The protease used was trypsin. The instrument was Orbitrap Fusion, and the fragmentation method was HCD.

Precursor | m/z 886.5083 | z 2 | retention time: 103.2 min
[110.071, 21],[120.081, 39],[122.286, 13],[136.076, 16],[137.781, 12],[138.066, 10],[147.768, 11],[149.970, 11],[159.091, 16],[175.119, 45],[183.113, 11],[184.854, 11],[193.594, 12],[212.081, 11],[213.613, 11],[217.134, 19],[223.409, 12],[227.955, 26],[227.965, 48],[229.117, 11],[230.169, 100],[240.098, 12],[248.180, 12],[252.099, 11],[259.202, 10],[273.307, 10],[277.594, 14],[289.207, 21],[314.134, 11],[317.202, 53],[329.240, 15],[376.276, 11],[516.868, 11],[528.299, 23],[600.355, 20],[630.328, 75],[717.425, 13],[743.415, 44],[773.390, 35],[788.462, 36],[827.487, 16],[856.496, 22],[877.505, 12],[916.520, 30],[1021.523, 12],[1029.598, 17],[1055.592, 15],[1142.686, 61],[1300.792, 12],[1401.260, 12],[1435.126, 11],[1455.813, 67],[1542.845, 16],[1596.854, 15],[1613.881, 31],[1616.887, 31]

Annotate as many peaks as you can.
m/z 175.119: y1 +R
m/z 717.425: y7
m/z 788.462: y8 +A
m/z 916.520: y9 +Q
m/z 1029.598: y10 +L
m/z 1142.686: y11 +L
m/z 1455.813: y14 +PTD
m/z 317.202: b1 +(tmt)-S
m/z 630.328: b4 +PTD
m/z 743.415: b5 +L
m/z 856.496: b6 +L
m/z 1055.592: b8 +QA
m/z 289.207: a1
m/z 877.505: prec-H2O^2+
m/z 314.134: int PTD
m/z 230.169: whole tag

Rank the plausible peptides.
(tmt)-SPTDLLQALASTVAR, probability 99%

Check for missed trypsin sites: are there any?
Missed cleavages: none.

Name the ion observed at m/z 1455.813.
Assignment for m/z 1455.813: y14, i.e. the last 14 residues (PTDLLQALASTVAR), charge 1+.

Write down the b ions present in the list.
b1, b4, b5, b6 and b8.

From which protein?
Small ribosomal subunit protein mS39 (Ptcd3, A1Z9A8), residues 46 to 60.